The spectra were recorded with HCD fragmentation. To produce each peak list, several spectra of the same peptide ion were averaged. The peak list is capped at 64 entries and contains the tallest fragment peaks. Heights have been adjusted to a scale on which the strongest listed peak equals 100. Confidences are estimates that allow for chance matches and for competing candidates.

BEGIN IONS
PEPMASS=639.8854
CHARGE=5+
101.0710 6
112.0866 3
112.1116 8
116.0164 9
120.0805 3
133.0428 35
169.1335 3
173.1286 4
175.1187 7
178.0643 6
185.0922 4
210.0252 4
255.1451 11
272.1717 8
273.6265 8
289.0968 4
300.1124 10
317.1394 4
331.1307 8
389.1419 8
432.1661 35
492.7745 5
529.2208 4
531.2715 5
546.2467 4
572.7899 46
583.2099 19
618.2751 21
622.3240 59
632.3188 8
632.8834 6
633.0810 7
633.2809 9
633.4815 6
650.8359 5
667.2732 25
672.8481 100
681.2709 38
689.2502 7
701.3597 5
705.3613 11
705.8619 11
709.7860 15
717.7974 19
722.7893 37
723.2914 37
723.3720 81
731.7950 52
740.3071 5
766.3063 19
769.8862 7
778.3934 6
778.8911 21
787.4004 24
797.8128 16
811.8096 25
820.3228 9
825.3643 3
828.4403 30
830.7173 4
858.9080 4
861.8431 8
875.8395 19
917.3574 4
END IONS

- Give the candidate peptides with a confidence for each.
  C(+57.02)RDPC(+57.02)C(+57.02)C(+57.02)RPVTC(+57.02)QTTVC(+57.02)RPVTC(+57.02)VPR (confidence 99%)

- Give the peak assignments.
  101.07: imm. Q, 112.09: imm. R-NH3, 133.04: a(1), 175.12: y(1), 255.15: y(2)-NH3, 272.17: y(2), 289.10: int C(+57.02)Q, 300.11: b(2)-NH3, 317.14: b(2), 389.14: b(8)^3+, 432.17: b(3), 492.77: y(8)^2+, 529.22: b(4), 531.27: y(4), 572.79: y(9)^2+, 583.21: b(8)^2+, 622.32: y(10)^2+, 632.32: y(5), 672.85: y(11)^2+, 681.27: b(10)^2+, 689.25: b(5), 722.79: b(11)-H2O^2+, 723.29: b(11)-H2O^2+ 13C, 723.37: y(12)^2+, 731.80: b(11)^2+, 778.39: y(13)-H2O^2+, 778.89: y(13)-NH3^2+, 787.40: y(13)^2+, 811.81: b(12)^2+, 828.44: y(7), 858.91: y(14)-NH3^2+, 875.84: b(13)^2+, 917.36: b(14)-H2O^2+